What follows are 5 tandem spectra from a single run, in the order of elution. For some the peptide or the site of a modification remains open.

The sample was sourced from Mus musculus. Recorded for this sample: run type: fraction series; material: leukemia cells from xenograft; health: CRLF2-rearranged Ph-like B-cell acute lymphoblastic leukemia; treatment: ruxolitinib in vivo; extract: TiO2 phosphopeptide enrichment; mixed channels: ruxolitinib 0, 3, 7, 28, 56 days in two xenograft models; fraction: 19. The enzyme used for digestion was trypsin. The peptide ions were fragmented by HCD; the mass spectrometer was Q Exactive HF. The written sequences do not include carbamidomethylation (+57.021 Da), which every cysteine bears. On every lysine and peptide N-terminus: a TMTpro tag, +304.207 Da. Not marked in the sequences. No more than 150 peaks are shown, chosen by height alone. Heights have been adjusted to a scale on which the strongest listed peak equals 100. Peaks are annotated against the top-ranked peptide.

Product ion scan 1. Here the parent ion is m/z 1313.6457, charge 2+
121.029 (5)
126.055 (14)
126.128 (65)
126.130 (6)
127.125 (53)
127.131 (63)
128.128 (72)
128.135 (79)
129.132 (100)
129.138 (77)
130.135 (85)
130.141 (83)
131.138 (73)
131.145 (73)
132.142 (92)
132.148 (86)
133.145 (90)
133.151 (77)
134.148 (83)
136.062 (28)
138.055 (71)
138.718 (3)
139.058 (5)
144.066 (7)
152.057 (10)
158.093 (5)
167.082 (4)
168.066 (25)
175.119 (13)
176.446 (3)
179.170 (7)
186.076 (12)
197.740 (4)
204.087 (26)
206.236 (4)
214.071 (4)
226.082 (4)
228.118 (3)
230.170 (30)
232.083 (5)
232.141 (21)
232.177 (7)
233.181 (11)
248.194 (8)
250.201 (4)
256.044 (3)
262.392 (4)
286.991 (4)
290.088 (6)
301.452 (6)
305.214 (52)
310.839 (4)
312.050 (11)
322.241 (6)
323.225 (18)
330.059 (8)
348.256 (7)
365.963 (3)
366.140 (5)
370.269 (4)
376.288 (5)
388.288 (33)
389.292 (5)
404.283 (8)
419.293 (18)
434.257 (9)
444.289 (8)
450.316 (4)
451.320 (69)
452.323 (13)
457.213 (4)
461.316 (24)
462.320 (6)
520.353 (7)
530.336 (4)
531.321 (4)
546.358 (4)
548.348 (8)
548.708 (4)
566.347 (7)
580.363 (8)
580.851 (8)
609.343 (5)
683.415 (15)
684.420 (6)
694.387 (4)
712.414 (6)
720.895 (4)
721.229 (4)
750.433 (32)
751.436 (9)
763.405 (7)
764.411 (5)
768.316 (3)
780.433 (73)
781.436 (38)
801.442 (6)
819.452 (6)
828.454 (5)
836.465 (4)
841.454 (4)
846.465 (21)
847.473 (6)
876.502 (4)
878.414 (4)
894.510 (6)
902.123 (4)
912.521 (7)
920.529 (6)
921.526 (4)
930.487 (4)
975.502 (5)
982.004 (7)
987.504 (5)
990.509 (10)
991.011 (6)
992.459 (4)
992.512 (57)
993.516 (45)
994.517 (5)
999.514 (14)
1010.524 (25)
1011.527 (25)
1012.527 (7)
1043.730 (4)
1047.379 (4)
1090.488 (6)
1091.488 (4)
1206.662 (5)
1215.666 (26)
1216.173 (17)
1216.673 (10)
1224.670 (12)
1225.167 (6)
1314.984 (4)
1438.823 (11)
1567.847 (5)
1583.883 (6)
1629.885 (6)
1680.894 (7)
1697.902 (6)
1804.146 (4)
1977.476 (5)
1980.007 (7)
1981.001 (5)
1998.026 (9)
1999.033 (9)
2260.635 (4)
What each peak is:
reporter ion: 126.128
reporter ion: 126.130
reporter ion: 127.125
reporter ion: 127.131
reporter ion: 128.128
reporter ion: 128.135
reporter ion: 129.132
reporter ion: 129.138
reporter ion: 130.135
reporter ion: 130.141
reporter ion: 131.138
reporter ion: 131.145
reporter ion: 132.142
reporter ion: 132.148
reporter ion: 133.145
reporter ion: 133.151
reporter ion: 134.148
intact tag: 305.214
y1: 451.320
y1 M+1: 452.323
b1: 461.316
b1 M+1: 462.320
a2: 520.353
b2-18: 530.336
b2-17: 531.321
b2: 548.348
y2: 566.347
a3: 683.415
a3 M+1: 684.420
b3-17: 694.387
y4: 750.433
y4 M+1: 751.436
b4-98: 780.433
b4-98 M+1: 781.436
y5-98: 819.452
b4: 878.414
b6-98: 992.512
b6-98 M+1: 993.516
b6-98 M+2: 994.517
b6: 1090.488
b6 M+1: 1091.488
Leading candidate: RSYS[Phospho]PDGKES[Phospho]PSDK isolated at M+1 [85%]
Mods: phosphorylation on S4 and phosphorylation on S10 | Calculated monoisotopic mass: 2624.2706 Da | Neutral mass: 2625.277 Da (M+1 peak) | Order taken from the database: Y3-S4, P5-D6, G7-S10, P11-S12

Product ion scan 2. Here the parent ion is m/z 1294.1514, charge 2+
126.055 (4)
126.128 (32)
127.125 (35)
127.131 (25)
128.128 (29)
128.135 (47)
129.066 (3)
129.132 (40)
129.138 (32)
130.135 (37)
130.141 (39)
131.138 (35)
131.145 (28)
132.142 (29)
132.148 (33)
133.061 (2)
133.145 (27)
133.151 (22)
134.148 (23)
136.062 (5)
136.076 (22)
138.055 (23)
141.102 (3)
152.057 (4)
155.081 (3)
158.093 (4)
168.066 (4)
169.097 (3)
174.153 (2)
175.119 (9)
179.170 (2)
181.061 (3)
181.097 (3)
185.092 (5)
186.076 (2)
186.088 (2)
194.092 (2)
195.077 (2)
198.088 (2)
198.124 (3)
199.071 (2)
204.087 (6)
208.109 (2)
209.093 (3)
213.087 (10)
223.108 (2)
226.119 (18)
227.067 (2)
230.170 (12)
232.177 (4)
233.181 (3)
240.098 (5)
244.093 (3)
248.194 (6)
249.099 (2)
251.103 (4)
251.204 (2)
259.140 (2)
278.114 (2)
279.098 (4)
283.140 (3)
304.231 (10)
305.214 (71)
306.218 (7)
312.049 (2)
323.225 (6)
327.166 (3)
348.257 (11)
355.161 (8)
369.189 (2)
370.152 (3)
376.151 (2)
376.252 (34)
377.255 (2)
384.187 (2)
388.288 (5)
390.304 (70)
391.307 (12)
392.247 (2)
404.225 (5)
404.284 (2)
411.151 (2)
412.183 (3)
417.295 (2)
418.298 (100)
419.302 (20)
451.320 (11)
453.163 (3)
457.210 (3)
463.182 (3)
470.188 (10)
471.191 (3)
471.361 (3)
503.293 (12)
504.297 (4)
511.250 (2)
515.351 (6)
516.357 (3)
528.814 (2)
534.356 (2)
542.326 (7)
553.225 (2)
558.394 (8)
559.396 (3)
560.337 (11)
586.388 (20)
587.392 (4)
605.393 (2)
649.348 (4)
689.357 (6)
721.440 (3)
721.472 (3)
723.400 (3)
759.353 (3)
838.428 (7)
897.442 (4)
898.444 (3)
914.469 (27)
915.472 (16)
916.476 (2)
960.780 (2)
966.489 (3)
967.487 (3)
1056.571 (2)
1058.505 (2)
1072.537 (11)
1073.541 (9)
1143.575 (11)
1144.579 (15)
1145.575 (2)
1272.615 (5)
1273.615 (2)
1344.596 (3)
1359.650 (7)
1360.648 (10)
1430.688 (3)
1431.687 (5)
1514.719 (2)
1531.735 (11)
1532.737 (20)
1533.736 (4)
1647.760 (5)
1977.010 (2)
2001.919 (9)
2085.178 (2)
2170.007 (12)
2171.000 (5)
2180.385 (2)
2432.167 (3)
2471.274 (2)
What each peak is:
reporter ion: 126.128
reporter ion: 127.125
reporter ion: 127.131
reporter ion: 128.128
reporter ion: 128.135
AG internal: 129.066
reporter ion: 129.132
reporter ion: 129.138
reporter ion: 130.135
reporter ion: 130.141
reporter ion: 131.138
reporter ion: 131.145
reporter ion: 132.142
reporter ion: 132.148
reporter ion: 133.145
reporter ion: 133.151
reporter ion: 134.148
PA-28 internal: 141.102
y1-17: 158.093
PA internal: 169.097
y1: 175.119
QG internal: 186.088
PQ-28 internal: 198.124
PQ internal: 226.119
y2-17: 259.140
PQG internal: 283.140
intact tag: 305.214
intact tag M+1: 306.218
TPQ internal: 327.166
GTPQ internal: 384.187
a1: 390.304
a1 M+1: 391.307
y3: 404.225
PQGE internal: 412.183
b1: 418.298
b1 M+1: 419.302
y4: 503.293
y4 M+1: 504.297
PQGEV internal: 511.250
b2: 515.351
b2 M+1: 516.357
a3: 558.394
a3 M+1: 559.396
b3: 586.388
b3 M+1: 587.392
y6: 689.357
y8-17: 897.442
y8-17 M+1: 898.444
y8: 914.469
y8 M+1: 915.472
y8 M+2: 916.476
y10: 1072.537
y10 M+1: 1073.541
y11: 1143.575
y11 M+1: 1144.579
y11 M+2: 1145.575
y12: 1272.615
y12 M+1: 1273.615
y13: 1359.650
y13 M+1: 1360.648
y14: 1430.688
y14 M+1: 1431.687
y15-17: 1514.719
y15: 1531.735
y15 M+1: 1532.737
y15 M+2: 1533.736
y21: 2170.007
y21 M+1: 2171.000
Leading candidate: LPAPQ[Deamidated]EDTASEAGTPQGEVQTR [70%] or LPAPQEDTASEAGTPQGEVQTR isolated at M+1 [10%]
Neutral mass: 2586.288 Da

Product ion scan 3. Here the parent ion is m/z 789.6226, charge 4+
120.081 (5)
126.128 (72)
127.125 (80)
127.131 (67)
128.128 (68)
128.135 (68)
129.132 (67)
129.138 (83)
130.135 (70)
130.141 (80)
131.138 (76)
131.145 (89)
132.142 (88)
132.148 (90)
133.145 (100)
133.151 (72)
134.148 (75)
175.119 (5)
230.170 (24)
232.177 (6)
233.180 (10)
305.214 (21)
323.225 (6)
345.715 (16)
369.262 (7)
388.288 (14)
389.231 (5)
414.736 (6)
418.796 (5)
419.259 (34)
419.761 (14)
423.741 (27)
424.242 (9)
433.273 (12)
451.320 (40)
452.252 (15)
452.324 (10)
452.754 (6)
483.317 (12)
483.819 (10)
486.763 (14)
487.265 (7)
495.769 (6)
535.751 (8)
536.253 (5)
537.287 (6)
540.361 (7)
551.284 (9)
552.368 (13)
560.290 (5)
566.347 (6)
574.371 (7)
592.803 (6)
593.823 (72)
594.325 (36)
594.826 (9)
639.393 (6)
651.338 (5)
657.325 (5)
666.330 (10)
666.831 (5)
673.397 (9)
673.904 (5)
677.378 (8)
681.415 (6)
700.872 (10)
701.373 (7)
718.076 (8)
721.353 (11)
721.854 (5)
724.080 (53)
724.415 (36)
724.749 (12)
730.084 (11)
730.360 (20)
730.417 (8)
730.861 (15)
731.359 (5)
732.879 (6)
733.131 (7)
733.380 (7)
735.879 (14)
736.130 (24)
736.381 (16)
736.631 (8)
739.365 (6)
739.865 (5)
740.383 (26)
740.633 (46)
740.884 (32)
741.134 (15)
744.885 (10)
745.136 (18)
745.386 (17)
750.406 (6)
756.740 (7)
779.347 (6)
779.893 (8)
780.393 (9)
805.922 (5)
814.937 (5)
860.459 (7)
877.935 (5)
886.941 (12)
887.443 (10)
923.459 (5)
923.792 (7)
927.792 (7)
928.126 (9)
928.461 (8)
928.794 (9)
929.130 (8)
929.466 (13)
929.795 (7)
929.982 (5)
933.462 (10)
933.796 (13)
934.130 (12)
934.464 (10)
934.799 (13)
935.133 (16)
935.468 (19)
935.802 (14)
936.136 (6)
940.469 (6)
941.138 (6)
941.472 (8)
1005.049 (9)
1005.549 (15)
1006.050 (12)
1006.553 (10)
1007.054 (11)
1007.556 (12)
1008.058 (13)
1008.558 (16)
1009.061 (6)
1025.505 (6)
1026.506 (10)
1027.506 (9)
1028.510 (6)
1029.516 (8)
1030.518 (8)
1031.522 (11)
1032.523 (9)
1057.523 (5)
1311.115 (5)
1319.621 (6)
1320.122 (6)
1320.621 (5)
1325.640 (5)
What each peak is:
imm(F): 120.081
reporter ion: 126.128
reporter ion: 127.125
reporter ion: 127.131
reporter ion: 128.128
reporter ion: 128.135
reporter ion: 129.132
reporter ion: 129.138
reporter ion: 130.135
reporter ion: 130.141
reporter ion: 131.138
reporter ion: 131.145
reporter ion: 132.142
reporter ion: 132.148
reporter ion: 133.145
reporter ion: 133.151
reporter ion: 134.148
intact tag: 305.214
b3^2: 345.715
b4^2: 389.231
y4^2: 419.259
y4^2 M+1: 419.761
b5-98^2: 423.741
b5-98^2 M+1: 424.242
b1: 433.273
y1: 451.320
b6-98^2: 452.252
y1 M+1: 452.324
b6-98^2 M+1: 452.754
b7-98^2: 495.769
b7-18^2: 535.751
b7-18^2 M+1: 536.253
y2: 552.368
b8-98^2: 560.290
y7^2: 593.823
y7^2 M+1: 594.325
y7^2 M+2: 594.826
y8^2: 651.338
b3-17: 673.397
y3: 681.415
y9^2: 700.872
y9^2 M+1: 701.373
y10^2: 750.406
b11-98^2: 779.347
y11-17^2: 805.922
Leading candidate: QTRSS[Phospho]GSET[Phospho]EQVVDFSDRETK isolated at M+1 [70%] or QTRSS[Phospho]GS[Phospho]ETEQVVDFSDRETK isolated at M+1 [20%] or QTRS[Phospho]SGSET[Phospho]EQVVDFSDRETK isolated at M+1 [5%]
Protein's organism: Mus musculus | Neutral mass: 3154.461 Da (M+1 peak)

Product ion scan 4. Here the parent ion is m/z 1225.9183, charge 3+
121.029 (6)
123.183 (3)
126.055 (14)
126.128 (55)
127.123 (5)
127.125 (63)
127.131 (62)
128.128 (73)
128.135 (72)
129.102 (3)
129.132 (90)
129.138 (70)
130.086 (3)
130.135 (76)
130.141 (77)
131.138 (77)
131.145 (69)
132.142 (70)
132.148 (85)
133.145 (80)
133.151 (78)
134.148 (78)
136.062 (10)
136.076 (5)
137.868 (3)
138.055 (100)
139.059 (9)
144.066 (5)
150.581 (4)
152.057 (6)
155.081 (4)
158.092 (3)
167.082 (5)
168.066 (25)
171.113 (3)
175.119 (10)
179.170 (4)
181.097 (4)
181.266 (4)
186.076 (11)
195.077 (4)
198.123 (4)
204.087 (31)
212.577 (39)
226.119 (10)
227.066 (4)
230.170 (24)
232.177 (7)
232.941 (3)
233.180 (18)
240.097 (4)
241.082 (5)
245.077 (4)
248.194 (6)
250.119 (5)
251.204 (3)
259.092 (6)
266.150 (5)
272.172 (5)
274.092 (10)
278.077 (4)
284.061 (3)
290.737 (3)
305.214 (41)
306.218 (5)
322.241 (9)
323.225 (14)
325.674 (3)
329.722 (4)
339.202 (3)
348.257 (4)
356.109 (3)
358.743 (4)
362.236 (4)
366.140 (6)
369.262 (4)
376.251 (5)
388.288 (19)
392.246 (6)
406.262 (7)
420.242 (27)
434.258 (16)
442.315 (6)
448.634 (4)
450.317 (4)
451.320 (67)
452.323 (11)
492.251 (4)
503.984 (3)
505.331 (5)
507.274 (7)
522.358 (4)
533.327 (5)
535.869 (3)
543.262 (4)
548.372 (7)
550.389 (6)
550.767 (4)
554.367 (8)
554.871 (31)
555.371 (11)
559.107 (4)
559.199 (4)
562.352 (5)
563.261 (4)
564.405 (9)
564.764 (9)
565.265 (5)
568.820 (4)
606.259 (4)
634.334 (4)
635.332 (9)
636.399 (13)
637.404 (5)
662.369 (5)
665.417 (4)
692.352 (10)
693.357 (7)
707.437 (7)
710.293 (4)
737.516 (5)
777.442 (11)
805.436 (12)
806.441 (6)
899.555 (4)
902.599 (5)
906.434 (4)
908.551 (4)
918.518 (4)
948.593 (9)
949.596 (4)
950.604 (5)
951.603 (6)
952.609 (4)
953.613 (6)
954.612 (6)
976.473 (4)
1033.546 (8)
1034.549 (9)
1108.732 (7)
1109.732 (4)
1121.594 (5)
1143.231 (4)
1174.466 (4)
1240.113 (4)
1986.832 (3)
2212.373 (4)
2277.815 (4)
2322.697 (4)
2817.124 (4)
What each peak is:
reporter ion: 126.128
reporter ion: 127.123
reporter ion: 127.125
reporter ion: 127.131
reporter ion: 128.128
reporter ion: 128.135
reporter ion: 129.132
reporter ion: 129.138
reporter ion: 130.135
reporter ion: 130.141
reporter ion: 131.138
reporter ion: 131.145
reporter ion: 132.142
reporter ion: 132.148
reporter ion: 133.145
reporter ion: 133.151
reporter ion: 134.148
intact tag: 305.214
intact tag M+1: 306.218
a1: 392.246
b1: 420.242
y1: 451.320
y1 M+1: 452.323
b2: 507.274
y2-17: 562.352
b3: 635.332
y3: 636.399
y3 M+1: 637.404
b4: 692.352
b4 M+1: 693.357
y4: 707.437
a5: 777.442
b5: 805.436
b5 M+1: 806.441
b6: 918.518
b7: 1033.546
b7 M+1: 1034.549
Leading candidate: DSQGLLDSSLM[Oxidation]ASGTASRSEDEES[Phospho]LAGQK isolated at M+2 [35%] or DSQGLLDS[Phospho]SLM[Oxidation]ASGTASRSEDEESLAGQK isolated at M+2 [25%] or DSQGLLDSS[Phospho]LM[Oxidation]ASGTASRSEDEESLAGQK isolated at M+2 [15%] or DSQGLLDSSLM[Oxidation]ASGTASRS[Phospho]EDEESLAGQK isolated at M+2 [5%]
Neutral mass: 3674.733 Da (M+2 peak)

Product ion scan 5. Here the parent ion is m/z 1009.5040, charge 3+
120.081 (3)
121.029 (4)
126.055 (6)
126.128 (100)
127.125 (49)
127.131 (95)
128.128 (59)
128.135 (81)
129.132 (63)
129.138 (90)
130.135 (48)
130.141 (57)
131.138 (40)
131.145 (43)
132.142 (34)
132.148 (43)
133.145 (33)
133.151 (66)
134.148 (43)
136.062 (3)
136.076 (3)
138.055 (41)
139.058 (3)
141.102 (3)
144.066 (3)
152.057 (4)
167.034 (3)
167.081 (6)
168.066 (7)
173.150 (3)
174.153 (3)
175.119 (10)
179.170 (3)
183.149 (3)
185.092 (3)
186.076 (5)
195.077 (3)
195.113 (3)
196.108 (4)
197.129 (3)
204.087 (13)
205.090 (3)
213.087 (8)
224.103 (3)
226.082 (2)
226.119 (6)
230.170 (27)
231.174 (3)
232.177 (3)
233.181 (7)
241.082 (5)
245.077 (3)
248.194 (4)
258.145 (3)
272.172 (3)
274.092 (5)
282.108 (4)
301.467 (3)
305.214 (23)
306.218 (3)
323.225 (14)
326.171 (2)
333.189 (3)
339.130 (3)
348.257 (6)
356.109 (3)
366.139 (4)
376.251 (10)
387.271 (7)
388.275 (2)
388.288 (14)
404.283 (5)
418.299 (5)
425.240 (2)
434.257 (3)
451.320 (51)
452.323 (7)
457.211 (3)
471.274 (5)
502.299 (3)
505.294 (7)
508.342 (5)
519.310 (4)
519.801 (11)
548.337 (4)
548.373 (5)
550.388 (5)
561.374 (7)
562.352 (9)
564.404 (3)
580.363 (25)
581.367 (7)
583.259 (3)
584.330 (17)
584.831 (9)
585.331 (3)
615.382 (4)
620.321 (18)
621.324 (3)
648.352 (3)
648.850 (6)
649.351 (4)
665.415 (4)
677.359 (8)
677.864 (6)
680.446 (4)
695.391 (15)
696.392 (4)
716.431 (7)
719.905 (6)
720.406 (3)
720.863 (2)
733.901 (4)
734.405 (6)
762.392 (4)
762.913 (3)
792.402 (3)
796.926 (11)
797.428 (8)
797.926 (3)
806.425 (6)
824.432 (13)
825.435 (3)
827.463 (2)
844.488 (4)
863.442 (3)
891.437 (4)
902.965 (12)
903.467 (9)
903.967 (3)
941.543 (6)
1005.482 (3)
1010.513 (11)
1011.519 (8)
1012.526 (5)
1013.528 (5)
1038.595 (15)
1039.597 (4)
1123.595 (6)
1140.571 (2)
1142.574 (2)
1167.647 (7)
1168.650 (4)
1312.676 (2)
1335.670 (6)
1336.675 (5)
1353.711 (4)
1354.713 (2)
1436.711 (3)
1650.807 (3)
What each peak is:
reporter ion: 126.128
reporter ion: 127.125
reporter ion: 127.131
reporter ion: 128.128
reporter ion: 128.135
reporter ion: 129.132
reporter ion: 129.138
reporter ion: 130.135
reporter ion: 130.141
reporter ion: 131.138
reporter ion: 131.145
reporter ion: 132.142
reporter ion: 132.148
reporter ion: 133.145
reporter ion: 133.151
reporter ion: 134.148
intact tag: 305.214
intact tag M+1: 306.218
PDI internal: 326.171
a1: 348.257
b1: 376.251
y1: 451.320
y1 M+1: 452.323
b2: 505.294
y2-18: 562.352
y2: 580.363
y2 M+1: 581.367
b5^2: 584.330
b5^2 M+1: 584.831
b5^2 M+2: 585.331
b3: 620.321
b3 M+1: 621.324
b6^2: 648.850
b6^2 M+1: 649.351
b7^2: 677.359
b7^2 M+1: 677.864
y3: 695.391
y3 M+1: 696.392
b8^2: 733.901
KDEG internal: 734.405
EDKD internal: 792.402
b10-98^2: 796.926
b10-98^2 M+1: 797.428
b10-98^2 M+2: 797.926
y4-18: 806.425
y4: 824.432
y4 M+1: 825.435
b12-98^2: 902.965
b12-98^2 M+1: 903.467
b12-98^2 M+2: 903.967
y6: 1123.595
b5: 1167.647
b5 M+1: 1168.650
y8: 1335.670
y8 M+1: 1336.675
b7: 1353.711
b7 M+1: 1354.713
Leading candidate: AEDKDEGIGS[Phospho]PDIWEDEK isolated at M+1 [99%]
Mods: phosphorylation on S10 | Calculated monoisotopic mass: 3024.4787 Da | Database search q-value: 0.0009 | Protein's organism: Mus musculus | Neutral mass: 3025.490 Da (M+1 peak) | Order taken from the database: K4-D5, G9-S10, P11-D12, I13-W14